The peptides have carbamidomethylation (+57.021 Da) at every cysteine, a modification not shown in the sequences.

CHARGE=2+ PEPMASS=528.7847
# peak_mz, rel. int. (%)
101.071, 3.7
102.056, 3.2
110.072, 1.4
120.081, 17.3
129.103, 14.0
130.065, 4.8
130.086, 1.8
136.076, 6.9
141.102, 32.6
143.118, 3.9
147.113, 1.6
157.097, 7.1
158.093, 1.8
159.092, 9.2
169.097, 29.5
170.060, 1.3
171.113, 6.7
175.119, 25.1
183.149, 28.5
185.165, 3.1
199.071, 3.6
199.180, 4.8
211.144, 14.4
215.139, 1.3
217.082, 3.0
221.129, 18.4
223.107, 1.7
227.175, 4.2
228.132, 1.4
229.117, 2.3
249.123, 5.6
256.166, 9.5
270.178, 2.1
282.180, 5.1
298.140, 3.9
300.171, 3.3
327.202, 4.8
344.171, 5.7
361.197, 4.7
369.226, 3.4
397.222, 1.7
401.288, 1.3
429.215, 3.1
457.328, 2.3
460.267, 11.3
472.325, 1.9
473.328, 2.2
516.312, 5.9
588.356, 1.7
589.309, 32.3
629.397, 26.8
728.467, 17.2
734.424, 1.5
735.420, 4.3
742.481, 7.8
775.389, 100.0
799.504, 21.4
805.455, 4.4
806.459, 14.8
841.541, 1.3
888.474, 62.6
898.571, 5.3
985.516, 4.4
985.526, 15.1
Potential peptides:
1) APLWEVWR (secure)
Modified residues: none
Elemental formula: C52H73N13O11
Precursor error: -0.4 ppm
Bonds covered: 7 of 7
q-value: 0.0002
From protein: ARMET C-terminal domain-containing protein (Tb05.30H13.70, Q57VE7)
Location: 88-95
Organism: Trypanosoma brucei
Explained peaks: imm. E = 102.056; a2 = 141.102; y1-NH3 = 158.093; imm. W = 159.092; b2 = 169.097; y1 = 175.119; internal PL-CO = 183.149; internal PL = 211.144; internal EV = 229.117; b3 = 282.180; internal LW = 300.171; y2-NH3 = 344.171; y2 = 361.197; internal PLW = 397.222; internal LWE = 429.215; y3 = 460.267; y4 = 589.309; y5 = 775.389; y6 = 888.474; y7 = 985.526

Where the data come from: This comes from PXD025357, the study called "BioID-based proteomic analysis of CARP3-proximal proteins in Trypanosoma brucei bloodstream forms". The sample material stems from Trypanosoma brucei. Sample conditions: material: cells; time: bloodstream form. Enzyme: trypsin. Note that the instrument was Q Exactive. Note that fragments of known charge are reported as if singly charged.